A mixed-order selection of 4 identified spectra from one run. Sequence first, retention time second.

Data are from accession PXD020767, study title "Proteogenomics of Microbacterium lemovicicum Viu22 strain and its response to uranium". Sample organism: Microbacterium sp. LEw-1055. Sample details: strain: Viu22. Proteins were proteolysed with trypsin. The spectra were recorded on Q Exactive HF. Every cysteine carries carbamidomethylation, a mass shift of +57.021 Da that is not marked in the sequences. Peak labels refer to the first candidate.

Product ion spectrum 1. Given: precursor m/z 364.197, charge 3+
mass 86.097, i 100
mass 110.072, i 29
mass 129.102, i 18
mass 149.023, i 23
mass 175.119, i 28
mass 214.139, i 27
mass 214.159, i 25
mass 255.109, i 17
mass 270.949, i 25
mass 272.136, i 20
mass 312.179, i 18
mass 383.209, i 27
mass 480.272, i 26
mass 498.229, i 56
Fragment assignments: {"Imm-L/I": 86.10, "b4": 498.23, "Imm-H": 110.07, "y1": 175.12, "y3": 383.21, "y4": 480.27, "b2": 272.14, "y2": 312.18, "b2-NH3": 255.11}
Candidates:
* DRPEIPAHR: 99%
RT: 19.0 min

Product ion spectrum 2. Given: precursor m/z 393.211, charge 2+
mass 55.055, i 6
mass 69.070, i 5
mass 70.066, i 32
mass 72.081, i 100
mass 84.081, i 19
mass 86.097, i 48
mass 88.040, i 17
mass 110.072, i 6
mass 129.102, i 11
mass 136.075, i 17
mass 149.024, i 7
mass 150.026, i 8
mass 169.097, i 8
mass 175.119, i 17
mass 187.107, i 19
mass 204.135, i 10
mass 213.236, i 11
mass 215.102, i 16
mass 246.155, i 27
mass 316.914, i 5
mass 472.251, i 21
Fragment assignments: {"Imm-V": 72.08, "Imm-P": 70.07, "y2": 246.16, "y4": 472.25, "a2": 187.11, "y1": 175.12, "Imm-D": 88.04, "b2": 215.10}
Candidates:
* VDVPEAR: 95%
RT: 28.9 min

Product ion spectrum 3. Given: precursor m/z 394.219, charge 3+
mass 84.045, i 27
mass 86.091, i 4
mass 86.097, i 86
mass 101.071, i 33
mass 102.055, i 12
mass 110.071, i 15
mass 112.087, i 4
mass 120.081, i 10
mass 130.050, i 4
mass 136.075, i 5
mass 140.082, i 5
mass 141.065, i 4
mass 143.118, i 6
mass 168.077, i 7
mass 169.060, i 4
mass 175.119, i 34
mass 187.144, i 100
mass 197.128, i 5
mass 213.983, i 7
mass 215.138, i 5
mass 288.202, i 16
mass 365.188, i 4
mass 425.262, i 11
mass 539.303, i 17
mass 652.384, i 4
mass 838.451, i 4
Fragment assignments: {"a2": 187.14, "Imm-L/I": 86.10, "y1": 175.12, "Imm-Q": 101.07, "Imm-E-H2O": 84.05, "y4": 539.30, "y2": 288.20, "Imm-H": 110.07, "Imm-E": 102.06, "y3": 425.26, "b2-H2O": 197.13, "b2": 215.14, "y7": 838.45, "y5": 652.38, "Imm-R-NH3": 112.09}
Candidates:
* TIQGEINHLR: 99%
RT: 43.8 min

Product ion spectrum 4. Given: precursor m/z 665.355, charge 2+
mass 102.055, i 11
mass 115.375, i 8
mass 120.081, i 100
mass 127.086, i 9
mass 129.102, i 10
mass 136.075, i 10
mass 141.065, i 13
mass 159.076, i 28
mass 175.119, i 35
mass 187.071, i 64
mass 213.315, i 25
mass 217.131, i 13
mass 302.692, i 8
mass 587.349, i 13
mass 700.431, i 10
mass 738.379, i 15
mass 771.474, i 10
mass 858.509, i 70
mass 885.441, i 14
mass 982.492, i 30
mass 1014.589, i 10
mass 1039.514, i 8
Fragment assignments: {"y8": 858.51, "b2": 187.07, "y1": 175.12, "a2": 159.08, "y5": 587.35, "Imm-E": 102.06, "y6": 700.43, "y7": 771.47, "y10": 1014.59}
Candidates:
* GEEGVSAIVEAIR: 99%
Another precursor seems to contribute: SGFGPFASEIYR [z=2] - y6 738.38, y7 885.44, y8 982.49, y9 1039.51
RT: 87.7 min